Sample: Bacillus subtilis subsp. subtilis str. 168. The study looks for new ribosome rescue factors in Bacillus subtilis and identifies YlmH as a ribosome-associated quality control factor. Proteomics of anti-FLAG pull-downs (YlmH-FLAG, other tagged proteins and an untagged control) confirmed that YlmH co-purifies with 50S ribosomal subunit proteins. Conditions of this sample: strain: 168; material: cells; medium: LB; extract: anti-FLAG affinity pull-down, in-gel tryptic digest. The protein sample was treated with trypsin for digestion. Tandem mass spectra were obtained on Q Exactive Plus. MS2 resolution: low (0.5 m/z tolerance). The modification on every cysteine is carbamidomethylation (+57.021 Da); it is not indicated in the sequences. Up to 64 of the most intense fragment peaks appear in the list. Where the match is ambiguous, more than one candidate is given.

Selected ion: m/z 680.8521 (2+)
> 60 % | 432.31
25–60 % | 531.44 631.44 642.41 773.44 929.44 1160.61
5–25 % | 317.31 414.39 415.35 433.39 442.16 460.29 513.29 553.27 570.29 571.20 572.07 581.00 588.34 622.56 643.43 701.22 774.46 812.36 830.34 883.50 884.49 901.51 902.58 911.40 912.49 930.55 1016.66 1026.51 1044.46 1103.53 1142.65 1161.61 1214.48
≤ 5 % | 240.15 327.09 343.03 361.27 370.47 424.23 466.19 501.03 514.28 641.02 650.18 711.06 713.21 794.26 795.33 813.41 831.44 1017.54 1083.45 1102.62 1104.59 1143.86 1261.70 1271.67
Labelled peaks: {"432.31": "y4", "1160.61": "y11", "531.44": "y5", "631.44": "y12^2", "773.44": "y7", "929.44": "b9", "642.41": "y6-18", "901.51": "y8", "1161.61": "y11 M+1", "911.40": "b9-18", "581.00": "y11^2", "1016.66": "y9", "317.31": "y3", "622.56": "y12-18^2", "812.36": "b8-18", "830.34": "b8", "884.49": "y8-17", "460.29": "b5", "433.39": "y4 M+1", "570.29": "b6-18", "1044.46": "b10", "1103.53": "y10", "774.46": "y7 M+1", "442.16": "b5-18", "902.58": "y8 M+1", "1214.48": "b12", "701.22": "b7", "930.55": "b9 M+1", "883.50": "y8-18", "1026.51": "b10-18", "1142.65": "y11-18", "588.34": "b6", "513.29": "y5-18", "831.44": "b8 M+1", "1017.54": "y9 M+1", "1104.59": "y10 M+1", "1261.70": "y12", "1083.45": "b11-18", "240.15": "b3-18", "327.09": "b4-18"}
Candidate sequences:
1) VTGSDQIEVN(deam)GLK (confidence 99%)
Elemental formula: C57H97N15O23 | Monoisotopic mass: 1359.6882 Da | Precursor error: +1.1 ppm | Intensity explained: 86% | Protein's organism: Bacillus subtilis | Order taken from the database: G11-L12